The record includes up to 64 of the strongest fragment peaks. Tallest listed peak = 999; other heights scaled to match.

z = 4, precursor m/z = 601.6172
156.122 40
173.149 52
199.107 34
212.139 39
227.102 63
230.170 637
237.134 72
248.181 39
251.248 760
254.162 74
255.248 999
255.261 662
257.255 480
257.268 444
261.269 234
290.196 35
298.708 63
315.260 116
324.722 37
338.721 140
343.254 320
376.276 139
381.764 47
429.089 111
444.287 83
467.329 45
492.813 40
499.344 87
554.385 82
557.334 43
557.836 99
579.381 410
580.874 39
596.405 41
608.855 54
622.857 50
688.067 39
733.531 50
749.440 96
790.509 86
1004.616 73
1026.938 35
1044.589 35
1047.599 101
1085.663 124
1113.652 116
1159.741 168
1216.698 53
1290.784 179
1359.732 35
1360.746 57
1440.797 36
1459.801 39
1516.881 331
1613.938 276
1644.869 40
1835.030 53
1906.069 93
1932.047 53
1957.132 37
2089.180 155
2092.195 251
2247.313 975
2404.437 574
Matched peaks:
- cleaved tag, 230.170
- b_3-NH3++, 290.196
- b_3++, 298.708
- a_1+, 315.260
- b_4-NH3++, 338.721
- b_1+, 343.254
- y_1+, 376.276
- b_6++, 444.287
- y_4++, 467.329
- b_7++, 492.813
- b_8++, 557.334
- b_3-NH3+, 579.381
- b_3+, 596.405
- b_9++, 622.857
- y_2+, 733.531
- b_5+, 790.509
- a_8+, 1085.663
- b_8+, 1113.652
- y_6+, 1159.741
- y_7+, 1290.784
- y_9+, 1516.881
- y_10+, 1613.938
Peptide: [TMT6plex]-LPRPPPPEMPESLK[TMT6plex]K[TMT6plex] (confidence 99%)
Mods: a TMT 6/10/11-plex tag on the N-terminus, a TMT 6/10/11-plex tag on K14 and a TMT 6/10/11-plex tag on K15 | Monoisotopic mass: 2402.4328 Da | Explained intensity: 32% | Bond coverage: 10 of 14 | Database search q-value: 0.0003 | From protein: Solute carrier family 25 member 3 (A0A3Q2DGA7) | Location: 282-296 | Taxon: Cyprinodon variegatus | Measured neutral mass: 2402.440 Da | Stretches of unproven order: P2-R3, P10-E11, S12-L13

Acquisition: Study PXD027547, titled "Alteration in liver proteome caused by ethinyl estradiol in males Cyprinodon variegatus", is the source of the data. The sample was prepared from Cyprinodon variegatus. Experimental condition: run type: fraction series; material: liver; sex: male; TMT mix: 5 ethinyl estradiol 100 ng/L pools and 5 solvent control (DMSO) pools; time: 7 days exposure. Proteolytic enzyme: trypsin. MS instrument: LTQ Orbitrap Elite.